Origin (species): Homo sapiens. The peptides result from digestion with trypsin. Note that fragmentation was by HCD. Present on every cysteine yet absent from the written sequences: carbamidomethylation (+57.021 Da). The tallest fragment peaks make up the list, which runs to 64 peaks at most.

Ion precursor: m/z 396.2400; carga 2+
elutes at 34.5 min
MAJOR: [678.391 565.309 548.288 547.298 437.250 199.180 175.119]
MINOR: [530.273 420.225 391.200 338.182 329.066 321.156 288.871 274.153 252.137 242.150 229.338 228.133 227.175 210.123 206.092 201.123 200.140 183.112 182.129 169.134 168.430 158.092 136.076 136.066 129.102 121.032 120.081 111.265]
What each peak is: imm Y (136.076), y1-NH3 (158.092), y1 (175.119), a2 (199.180), internal QV-CO (200.140), b2 (227.175), internal QV (228.133), internal LQ (242.150), y2-NH3 (321.156), y2 (338.182), internal QVY (391.200), y3-NH3 (420.225), y3 (437.250), y4-H2O (547.298), y4-NH3 (548.288), y4 (565.309), y5 (678.391)
First choice: LLQVYR
Chance of being right: 99%
Chemical formula: C37H62N10O9
Share of listed intensity explained: 88%
Backbone bonds with an ion: 5 of 5
From protein: Fanconi anemia core complex-associated protein 100 (FAAP100, Q0VG06)
Protein's organism: Homo sapiens
Residues the ladder does not order: none